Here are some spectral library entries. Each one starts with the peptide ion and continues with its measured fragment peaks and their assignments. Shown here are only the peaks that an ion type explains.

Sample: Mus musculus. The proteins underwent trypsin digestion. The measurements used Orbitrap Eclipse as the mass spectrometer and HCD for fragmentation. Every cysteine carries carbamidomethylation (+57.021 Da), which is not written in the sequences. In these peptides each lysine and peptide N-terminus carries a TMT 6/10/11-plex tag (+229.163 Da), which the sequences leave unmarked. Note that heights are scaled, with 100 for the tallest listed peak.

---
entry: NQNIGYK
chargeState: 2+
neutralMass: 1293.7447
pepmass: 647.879
mzs: [136.0756,200.1392,228.1340,230.1699,243.1085,316.2180,344.2128,376.2753,444.2762,455.2438,472.2710,539.3381,558.3189,569.2872,586.3135,596.3596,639.3653,671.4026,682.3719,699.3969,709.4435,739.3936,756.4189,806.4581,823.4857,891.4849,902.4563,919.4814,934.5161,951.5427]
intensities: [2.9,1.2,1.6,100.0,4.7,12.5,27.5,27.3,14.3,1.2,20.4,8.8,14.9,5.9,39.2,29.1,3.9,11.5,1.5,9.3,10.2,1.9,10.0,1.6,6.0,5.0,1.7,4.4,1.6,2.7]
label: ["imm Y","int NI-CO","int NI","cleaved tag","int QN","a1","b1","y1","a2","b2-NH3","b2","y2","a3","b3-NH3","b3","y3","parent-NH3²⁺","a4","b4-NH3","b4","y4","b5-NH3","b5","y5-NH3","y5","a6","b6-NH3","b6","y6-NH3","y6"]
Estimated confidence: 99%

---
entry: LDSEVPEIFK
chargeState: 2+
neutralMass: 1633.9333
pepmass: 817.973
mzs: [120.0806,197.1283,199.0710,199.1075,215.1387,217.0816,227.1023,230.1699,243.1334,314.0981,315.2591,332.1088,340.1863,343.2540,376.2754,390.2003,458.2807,487.2548,517.3176,523.3436,545.3126,636.4275,646.3602,656.3447,674.3549,745.4285,755.4115,765.4696,773.4233,808.9681,862.5220,870.4733,961.5908,971.5234,999.5176,1084.6047,1112.6014,1177.6655,1259.6696,1292.6887]
intensities: [6.1,1.6,1.8,3.4,2.3,2.4,13.3,100.0,1.5,3.2,14.8,2.3,7.4,14.7,37.5,1.5,39.2,1.7,4.9,25.5,13.5,14.5,31.2,5.7,78.4,16.2,1.5,4.0,35.3,1.7,56.3,1.8,6.3,4.2,16.5,2.0,5.2,6.6,2.3,3.7]
label: ["imm F","int VP","int SE-H2O","int PE-CO","int EI-CO","int SE","int PE","cleaved tag","int EI","int DSE-H2O","a1","int DSE","int PEI","b1","y1","int EIF","b2","int PEIF","a3","y2","b3","y3","a4","b4-H2O","b4","a5","b5-H2O","y4","b5","parent-H2O²⁺","y5","b6","y6","a7","b7","a8","b8","y8","b9","y9"]
Estimated confidence: 99%

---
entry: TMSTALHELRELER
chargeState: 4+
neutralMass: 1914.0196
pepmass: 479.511
mzs: [110.0713,112.0870,158.0923,175.1188,223.1550,230.1699,239.1136,249.0980,251.1499,267.1085,303.2226,304.1612,322.1870,331.2176,361.1960,362.1820,380.1926,408.2399,417.2452,434.2630,462.2579,472.7611,521.2946,528.2773,531.2790,532.7770,541.2903,546.2874,549.2895,597.8322,622.3422,632.3265,633.3514,633.8524,650.3371,684.3761,685.3602,693.3787,703.3640,721.3740,727.3911,798.4447,834.4579,927.4863,1064.5493]
intensities: [100.0,7.0,14.9,84.9,8.1,30.5,12.5,9.0,16.0,23.6,18.1,8.0,7.7,75.7,21.1,5.6,8.3,38.3,17.9,16.0,59.2,32.8,17.5,9.7,34.6,16.2,60.9,16.5,53.3,27.3,19.4,36.0,12.5,15.8,53.2,8.7,11.4,10.8,8.7,31.1,5.6,21.8,5.9,27.0,7.0]
label: ["imm H","imm R-NH3","y1-NH3","y1","int LH-CO","cleaved tag","int HE-CO","int HE-H2O","int LH","int HE","a1","y2","int ALH","b1","y8³⁺","int LHE-H2O","int LHE","y6²⁺","y3","a2","b2","y7²⁺","a3","y4-H2O","b3-H2O","y8-NH3²⁺","y8²⁺","y4","b3","y9²⁺","a4","b4-H2O","y10²⁺","y10²⁺ 13C","b4","y5-H2O","y5-NH3","a5","b5-H2O","b5","y12²⁺","y6-NH3","b6","y7-NH3","y8-NH3"]
Estimated confidence: 99%

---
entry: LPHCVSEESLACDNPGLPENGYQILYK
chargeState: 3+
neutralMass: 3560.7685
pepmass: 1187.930
mzs: [110.0714,133.0431,136.0758,155.0816,199.1077,207.1240,212.1030,217.0819,227.1026,230.1702,232.0750,235.1189,268.1656,276.0650,289.1867,292.1293,298.0969,315.2594,328.1140,335.1351,341.1456,343.2544,346.1245,349.1505,369.2020,376.2759,390.1078,395.1497,398.1672,418.7362,440.3071,453.2470,462.2524,463.1938,494.2183,517.7682,526.7736,539.3392,549.3710,561.2303,577.3660,591.2945,625.8055,626.3069,634.8109,635.3123,652.4231,682.3472,689.2890,709.4011,710.2923,737.3965,765.5068,808.4696,836.4647,876.5399,893.5648,923.4958,1052.5381,1056.6287,1113.6499,1181.5811,1227.6924,1250.6013,1251.6050,1268.6128]
intensities: [8.6,14.7,19.0,18.5,13.9,8.0,8.5,8.2,20.5,100.0,6.6,41.9,5.4,8.3,10.2,7.7,5.7,28.8,5.8,11.0,17.8,66.9,6.7,6.9,36.0,58.7,11.5,20.6,11.5,17.3,12.0,15.5,12.6,5.5,9.0,10.6,13.1,58.9,12.3,10.3,43.6,17.1,28.8,31.4,16.7,16.8,50.7,5.4,11.0,13.9,5.5,26.5,23.9,9.1,19.1,6.9,11.2,6.8,9.0,4.4,6.7,11.7,4.8,7.8,8.3,8.5]
label: ["imm H","imm C(cam)","imm Y","int PG","int PE-CO","int PH-CO","int NP","int SE","int PE","cleaved tag","int AC","int PH","int PGL","int CD","b3²⁺","int YQ","int HC","a1","int SEE-H2O","int NGY","int PEN","b1","int SEE","int GYQ","b4²⁺","y1","int CDN","int PHC","int PENG","b5²⁺","b2","b6-H2O²⁺","b6²⁺","int NGYQ","int PHCV","b7-H2O²⁺","b7²⁺","y2","a3","int PENGY","b3","b8²⁺","b9-H2O²⁺","b9-H2O²⁺ 13C","b9²⁺","b9²⁺ 13C","y3","b10-H2O²⁺","int PENGYQ","a4","int PHCVSE","b4","y4","a5","b5","y5-NH3","y5","b6","b7","y6","y7","b8","y8","b9-H2O","b9-H2O 13C","b9"]
Estimated confidence: 99%